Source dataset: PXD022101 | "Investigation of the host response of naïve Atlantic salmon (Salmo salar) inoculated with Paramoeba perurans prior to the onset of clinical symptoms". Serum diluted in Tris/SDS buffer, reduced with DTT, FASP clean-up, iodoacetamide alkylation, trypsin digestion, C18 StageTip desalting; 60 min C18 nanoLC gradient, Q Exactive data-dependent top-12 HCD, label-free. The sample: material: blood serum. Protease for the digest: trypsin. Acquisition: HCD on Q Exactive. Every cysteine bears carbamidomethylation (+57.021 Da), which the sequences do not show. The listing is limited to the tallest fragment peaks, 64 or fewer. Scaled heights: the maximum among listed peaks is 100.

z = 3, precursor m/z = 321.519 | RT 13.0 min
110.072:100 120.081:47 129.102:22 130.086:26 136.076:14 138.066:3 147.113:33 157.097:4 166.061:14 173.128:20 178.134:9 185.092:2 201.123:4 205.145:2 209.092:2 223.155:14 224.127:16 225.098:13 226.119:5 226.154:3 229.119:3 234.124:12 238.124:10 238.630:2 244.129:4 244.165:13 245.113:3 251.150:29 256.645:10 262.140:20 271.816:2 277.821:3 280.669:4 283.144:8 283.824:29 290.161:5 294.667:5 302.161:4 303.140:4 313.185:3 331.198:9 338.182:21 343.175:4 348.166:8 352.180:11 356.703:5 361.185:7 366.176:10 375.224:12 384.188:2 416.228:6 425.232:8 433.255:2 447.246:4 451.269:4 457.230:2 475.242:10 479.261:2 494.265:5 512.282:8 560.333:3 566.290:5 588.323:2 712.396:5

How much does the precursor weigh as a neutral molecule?
961.535 Da, the result of (m/z minus 1.00728) times 3.

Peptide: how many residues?
Number of residues: 8.

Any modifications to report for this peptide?
No, nothing to report.

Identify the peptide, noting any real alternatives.
LHSLHLDK (almost certain, 99%)

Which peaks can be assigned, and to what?
110.07: immonium H
147.11: y1
251.15: b2
283.82: y7+++
130.09: y1-NH3
129.10: y1-H2O
338.18: b3
262.14: y2
173.13: SL-CO internal
223.16: a2
225.10: HS internal
375.22: y3
256.65: y4++
366.18: HLD internal
475.24: HSLH internal
512.28: y4
425.23: y7++
416.23: y7-H2O++
712.40: y6
356.70: y6++
294.67: b5++
201.12: SL internal
244.13: y2-H2O
451.27: b4
313.19: y5++
245.11: y2-NH3
560.33: a5
229.12: LD internal
433.26: b4-H2O
479.26: LHLD internal
588.32: b5